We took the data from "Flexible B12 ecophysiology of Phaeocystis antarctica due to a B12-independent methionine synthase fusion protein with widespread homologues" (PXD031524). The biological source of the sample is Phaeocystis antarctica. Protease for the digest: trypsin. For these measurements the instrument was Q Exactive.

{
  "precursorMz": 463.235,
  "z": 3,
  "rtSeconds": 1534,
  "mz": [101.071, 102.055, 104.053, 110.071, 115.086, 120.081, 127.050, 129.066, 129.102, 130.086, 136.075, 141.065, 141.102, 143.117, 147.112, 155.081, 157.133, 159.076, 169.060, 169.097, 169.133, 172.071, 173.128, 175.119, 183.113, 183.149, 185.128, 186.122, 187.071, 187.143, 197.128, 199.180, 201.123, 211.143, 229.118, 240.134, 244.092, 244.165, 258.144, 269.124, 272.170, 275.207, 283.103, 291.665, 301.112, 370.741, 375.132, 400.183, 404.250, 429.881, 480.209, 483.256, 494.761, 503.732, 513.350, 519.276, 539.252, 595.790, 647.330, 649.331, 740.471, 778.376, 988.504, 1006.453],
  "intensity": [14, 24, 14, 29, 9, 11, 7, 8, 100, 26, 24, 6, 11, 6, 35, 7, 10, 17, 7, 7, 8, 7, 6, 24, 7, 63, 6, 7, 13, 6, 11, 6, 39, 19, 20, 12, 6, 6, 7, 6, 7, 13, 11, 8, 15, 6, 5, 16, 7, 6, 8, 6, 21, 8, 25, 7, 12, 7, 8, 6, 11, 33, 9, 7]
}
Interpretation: VEGNPIMQDEKK
Conf.: 99%
Bond coverage: 8 of 11
From protein: inorganic diphosphatase (PANT1444_LOCUS14568, A0A7S0EXL4)
Residues: 104-115
Organism: Phaeocystis antarctica
Precursor neutral mass: 1386.683 Da
Fragment ions: 101.071 immonium Q, 102.055 immonium E, 104.053 immonium M, 129.102 y1-H2O, 130.086 y1-NH3, 147.112 y1, 201.123 a2, 229.118 b2, 258.144 a3, 269.124 internal GNP, 275.207 y2, 283.103 internal EGN-H2O, 301.112 internal EGN, 375.132 internal MQD, 400.183 b4, 404.250 y3, 480.209 b5-NH3, 494.761 y8 2+, 519.276 y4, 647.330 y5, 778.376 y6, 988.504 y8